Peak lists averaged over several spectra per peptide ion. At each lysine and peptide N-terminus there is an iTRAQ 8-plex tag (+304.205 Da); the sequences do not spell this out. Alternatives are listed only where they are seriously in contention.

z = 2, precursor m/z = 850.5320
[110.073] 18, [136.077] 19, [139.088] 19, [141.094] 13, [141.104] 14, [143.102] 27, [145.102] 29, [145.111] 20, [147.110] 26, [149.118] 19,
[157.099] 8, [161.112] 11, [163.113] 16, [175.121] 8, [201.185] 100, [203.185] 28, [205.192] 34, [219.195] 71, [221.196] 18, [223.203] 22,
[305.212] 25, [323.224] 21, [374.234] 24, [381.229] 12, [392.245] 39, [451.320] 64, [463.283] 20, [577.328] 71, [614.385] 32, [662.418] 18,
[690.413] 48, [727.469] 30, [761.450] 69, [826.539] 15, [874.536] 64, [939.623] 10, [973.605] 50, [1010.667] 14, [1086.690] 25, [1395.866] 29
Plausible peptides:
* SANIALVLYK 99%
Chemical formula: C65[13C]14H134N18[15N]2O20
Backbone bonds with an ion: 9 of 9
Protein: Large ribosomal subunit protein uL2 (rplB, P60422)
Organism: Escherichia coli
Residues whose order the peaks leave open: none
Marked peaks:
Imm-Y: 136.077
intact tag: 305.212
b1: 392.245
y1: 451.320
b2: 463.283
b3: 577.328
y2: 614.385
a4: 662.418
b4: 690.413
y3: 727.469
b5: 761.450
y4: 826.539
b6: 874.536
y5: 939.623
b7: 973.605
y6: 1010.667
b8: 1086.690

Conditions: Origin (species): Escherichia coli. The method of fragmentation was HCD.